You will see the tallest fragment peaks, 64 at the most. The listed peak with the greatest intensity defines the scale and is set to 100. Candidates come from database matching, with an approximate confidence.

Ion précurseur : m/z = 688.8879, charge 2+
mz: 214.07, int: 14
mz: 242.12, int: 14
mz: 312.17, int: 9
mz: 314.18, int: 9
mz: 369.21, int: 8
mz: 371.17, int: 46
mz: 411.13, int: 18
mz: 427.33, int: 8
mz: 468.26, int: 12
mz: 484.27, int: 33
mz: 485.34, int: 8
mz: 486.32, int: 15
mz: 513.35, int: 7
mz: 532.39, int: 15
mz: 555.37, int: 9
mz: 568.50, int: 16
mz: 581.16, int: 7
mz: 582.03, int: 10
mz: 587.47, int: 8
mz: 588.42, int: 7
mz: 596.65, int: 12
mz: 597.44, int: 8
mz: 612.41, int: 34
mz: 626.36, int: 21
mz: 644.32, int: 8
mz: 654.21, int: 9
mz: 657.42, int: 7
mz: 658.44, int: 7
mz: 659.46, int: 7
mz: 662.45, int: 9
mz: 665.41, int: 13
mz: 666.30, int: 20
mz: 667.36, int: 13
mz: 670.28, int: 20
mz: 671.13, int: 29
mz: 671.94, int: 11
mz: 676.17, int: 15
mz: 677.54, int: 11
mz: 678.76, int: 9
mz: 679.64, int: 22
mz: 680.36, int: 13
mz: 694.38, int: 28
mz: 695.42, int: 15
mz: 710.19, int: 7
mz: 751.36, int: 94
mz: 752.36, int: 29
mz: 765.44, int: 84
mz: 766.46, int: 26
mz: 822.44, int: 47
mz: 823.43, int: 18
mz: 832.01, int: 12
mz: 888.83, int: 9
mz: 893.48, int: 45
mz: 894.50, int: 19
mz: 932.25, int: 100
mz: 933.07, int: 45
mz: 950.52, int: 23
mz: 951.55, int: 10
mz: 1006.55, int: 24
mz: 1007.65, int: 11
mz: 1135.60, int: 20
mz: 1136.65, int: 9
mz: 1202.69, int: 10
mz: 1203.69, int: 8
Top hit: (+57.02)-ALELQAPSVVHR
ID confidence: 0.65
Observed mass: 1375.761 Da
Labelled peaks: 214.07 -> a2; 242.12 -> b2; 312.17 -> y2; 371.17 -> b3; 411.13 -> y3; 484.27 -> b4; 485.34 -> b4 M+1; 568.50 -> y10(2+); 612.41 -> b5; 665.41 -> b6-18; 666.30 -> b6-17; 694.38 -> y6; 695.42 -> y6 M+1; 765.44 -> y7; 766.46 -> y7 M+1; 893.48 -> y8; 894.50 -> y8 M+1; 1006.55 -> y9; 1007.65 -> y9 M+1; 1135.60 -> y10; 1136.65 -> y10 M+1; 1202.69 -> b11; 1203.69 -> b11 M+1

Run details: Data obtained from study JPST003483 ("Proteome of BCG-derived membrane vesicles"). Organism of origin: Mycobacterium tuberculosis variant bovis BCG. The proteomes of membrane vesicles (extracellular vesicles) from Mycobacterium bovis BCG were compared between two culture conditions: static culture in Sauton's medium, used for vaccine production, and planktonic culture in Mueller-Hinton II broth. Two samples came from each condition. The sample: strain: BCG; material: membrane vesicles; extract: SDS-PAGE in-gel tryptic digest. Digested with trypsin. The data come from LTQ Orbitrap Velos Pro. Fragment m/z values are accurate only to about 0.5.